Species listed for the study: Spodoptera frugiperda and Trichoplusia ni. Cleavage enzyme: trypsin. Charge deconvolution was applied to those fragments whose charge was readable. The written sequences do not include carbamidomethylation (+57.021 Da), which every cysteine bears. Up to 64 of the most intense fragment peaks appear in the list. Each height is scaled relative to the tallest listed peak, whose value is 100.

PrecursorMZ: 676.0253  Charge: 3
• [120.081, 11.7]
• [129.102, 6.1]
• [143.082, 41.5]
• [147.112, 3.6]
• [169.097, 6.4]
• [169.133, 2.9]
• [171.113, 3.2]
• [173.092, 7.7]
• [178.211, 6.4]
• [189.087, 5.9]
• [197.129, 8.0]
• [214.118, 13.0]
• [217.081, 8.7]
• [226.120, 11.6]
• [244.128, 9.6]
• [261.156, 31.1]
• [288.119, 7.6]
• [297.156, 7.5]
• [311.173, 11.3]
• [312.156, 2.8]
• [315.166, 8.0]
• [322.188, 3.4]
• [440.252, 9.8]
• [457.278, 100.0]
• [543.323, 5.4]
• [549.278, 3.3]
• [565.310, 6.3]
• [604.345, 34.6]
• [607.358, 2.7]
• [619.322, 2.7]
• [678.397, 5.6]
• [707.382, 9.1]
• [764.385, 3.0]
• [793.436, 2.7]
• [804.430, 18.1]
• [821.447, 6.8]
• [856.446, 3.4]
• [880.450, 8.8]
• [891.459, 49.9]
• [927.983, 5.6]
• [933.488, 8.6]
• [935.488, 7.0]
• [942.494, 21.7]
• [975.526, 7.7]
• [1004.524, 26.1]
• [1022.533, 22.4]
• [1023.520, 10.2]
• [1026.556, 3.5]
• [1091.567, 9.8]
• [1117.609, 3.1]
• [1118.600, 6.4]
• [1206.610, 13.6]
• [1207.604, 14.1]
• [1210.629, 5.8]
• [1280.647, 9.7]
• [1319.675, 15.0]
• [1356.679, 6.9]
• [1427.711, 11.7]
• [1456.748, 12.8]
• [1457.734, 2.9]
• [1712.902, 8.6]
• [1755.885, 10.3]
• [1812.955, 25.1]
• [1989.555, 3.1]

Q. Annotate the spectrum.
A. 457.28 [y(4)]; 891.46 [y(8)]; 143.08 [b(2)]; 604.35 [y(5)]; 261.16 [y(2)]; 1004.52 [y(9)]; 1812.96 [y(17)]; 1022.53 [b(11)]; 942.49 [y(18)++]; 804.43 [y(7)]; 1319.68 [y(12)]; 1207.60 [y(11) M+1]; 1206.61 [y(11)]; 214.12 [b(3)]; 1456.75 [y(13)]; 120.08 [immonium F]; 311.17 [int(PVN)]; 440.25 [y(4)-NH3]; 1091.57 [y(10)]; 244.13 [y(2)-NH3]; 707.38 [b(8)]; 217.08 [int(SE)]; 933.49 [y(18)-H2O++]; 315.17 [b(4)]; 197.13 [int(PV)]; 173.09 [int(AT)]; 288.12 [int(SEA)]; 297.16 [b(4)-H2O]; 935.49 [b(10)]; 129.10 [y(1)-H2O]; 189.09 [int(SE-CO)]; 147.11 [y(1)]; 856.45 [y(16)++]; 322.19 [int(LAH)]; 1117.61 [b(12)-H2O]; 764.39 [y(14)++]; 169.13 [int(PV-CO)]

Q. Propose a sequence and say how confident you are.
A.
* AAATALAHLDSISEAFPVNK, 0.99

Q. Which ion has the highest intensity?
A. Identity of m/z 457.278: y(4) - the last 4 residues (PVNK), charge 1+.

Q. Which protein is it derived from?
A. T-complex protein 1 subunit epsilon (LOC113504153, A0A7E5WP28, Trichoplusia ni), residues 141 to 160.

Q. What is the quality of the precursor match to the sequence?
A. The expected m/z is 676.0250, making the error +0.5 ppm.